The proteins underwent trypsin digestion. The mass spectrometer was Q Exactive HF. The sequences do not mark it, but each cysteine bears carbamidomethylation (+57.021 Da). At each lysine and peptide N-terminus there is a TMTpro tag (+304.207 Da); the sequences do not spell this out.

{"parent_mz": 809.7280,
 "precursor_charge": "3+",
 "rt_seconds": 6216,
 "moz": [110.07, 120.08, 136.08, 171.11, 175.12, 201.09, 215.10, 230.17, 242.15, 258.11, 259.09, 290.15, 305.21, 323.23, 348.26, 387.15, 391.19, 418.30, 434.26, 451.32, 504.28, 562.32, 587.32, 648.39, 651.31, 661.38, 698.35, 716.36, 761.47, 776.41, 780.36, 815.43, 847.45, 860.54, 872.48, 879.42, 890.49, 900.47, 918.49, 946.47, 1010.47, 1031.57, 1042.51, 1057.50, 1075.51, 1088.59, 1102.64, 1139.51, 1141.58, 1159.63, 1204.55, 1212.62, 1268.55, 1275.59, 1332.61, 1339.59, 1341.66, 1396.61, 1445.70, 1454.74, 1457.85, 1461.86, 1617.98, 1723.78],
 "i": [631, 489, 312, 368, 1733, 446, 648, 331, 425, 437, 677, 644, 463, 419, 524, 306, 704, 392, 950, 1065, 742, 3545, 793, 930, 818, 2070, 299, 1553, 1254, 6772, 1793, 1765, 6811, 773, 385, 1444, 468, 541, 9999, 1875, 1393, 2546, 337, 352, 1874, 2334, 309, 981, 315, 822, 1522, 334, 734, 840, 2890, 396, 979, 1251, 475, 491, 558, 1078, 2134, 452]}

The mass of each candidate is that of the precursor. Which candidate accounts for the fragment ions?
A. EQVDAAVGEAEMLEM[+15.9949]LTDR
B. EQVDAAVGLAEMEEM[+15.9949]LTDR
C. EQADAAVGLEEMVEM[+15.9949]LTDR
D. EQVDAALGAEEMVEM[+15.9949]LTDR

The peptide is EQVDAALGAEEMVEM[+15.9949]LTDR (D). The counts of b and y ions that match are 12 for A, 12 for B, 13 for C and 21 for D.

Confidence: confident, 99%
Interpreted peaks: 175.12 [y1], 290.15 [y2], 391.19 [y3], 504.28 [y4], 651.31 [y5], 780.36 [y6], 879.42 [y7], 1010.47 [y8], 1139.51 [y9], 1268.55 [y10], 1339.59 [y11], 1396.61 [y12], 434.26 [b1], 562.32 [b2], 661.38 [b3], 776.41 [b4], 847.45 [b5], 918.49 [b6], 1031.57 [b7], 1088.59 [b8], 1159.63 [b9], 587.32 [y5-64], 716.36 [y6-64], 815.43 [y7-64], 946.47 [y8-64], 1075.51 [y9-64], 1204.55 [y10-64], 1275.59 [y11-64], 1332.61 [y12-64], 1445.70 [y13-64], 900.47 [b6-18], 890.49 [a6], 171.11 [internal LG], 201.09 [internal AE], 215.10 [internal VD], 242.15 [internal ALG], 258.11 [internal DAA], 259.09 [internal EE], 387.15 [internal GAEE], 305.21 [cleaved tag]